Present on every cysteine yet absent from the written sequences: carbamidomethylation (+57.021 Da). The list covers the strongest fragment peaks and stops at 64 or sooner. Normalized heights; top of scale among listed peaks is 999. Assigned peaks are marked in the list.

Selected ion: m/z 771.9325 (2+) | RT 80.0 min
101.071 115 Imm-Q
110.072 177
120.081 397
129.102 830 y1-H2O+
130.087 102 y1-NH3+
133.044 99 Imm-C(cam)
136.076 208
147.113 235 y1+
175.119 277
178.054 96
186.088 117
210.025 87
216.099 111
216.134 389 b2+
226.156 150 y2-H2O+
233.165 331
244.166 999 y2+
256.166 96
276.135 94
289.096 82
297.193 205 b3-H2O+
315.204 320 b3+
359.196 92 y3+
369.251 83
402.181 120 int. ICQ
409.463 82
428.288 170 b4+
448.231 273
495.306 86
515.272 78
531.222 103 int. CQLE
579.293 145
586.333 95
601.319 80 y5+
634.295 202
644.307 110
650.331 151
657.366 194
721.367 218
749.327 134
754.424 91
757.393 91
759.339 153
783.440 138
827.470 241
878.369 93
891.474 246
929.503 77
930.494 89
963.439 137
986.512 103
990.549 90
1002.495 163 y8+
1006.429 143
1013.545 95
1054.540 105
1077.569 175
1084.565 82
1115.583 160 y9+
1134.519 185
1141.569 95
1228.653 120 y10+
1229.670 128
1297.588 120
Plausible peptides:
1. SKVIICQLEIDPK	99%
Monoisotopic mass: 1541.8487 Da
Precursor error: +1.1 ppm
Share of listed intensity explained: 40%
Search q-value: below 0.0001
Protein match: Ribokinase (DPMN_093789, A0A9D4R1C1)
Protein positions: 131-143
Order not shown by the fragments: S1-K2, C6-L8, E9-I10

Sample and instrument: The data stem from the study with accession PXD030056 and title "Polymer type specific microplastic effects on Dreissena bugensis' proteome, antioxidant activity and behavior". Source organism: Dreissena rostriformis bugensis. The sample: material: digestive gland. Proteolysis was carried out with trypsin. The peptides were measured on Q Exactive HF-X.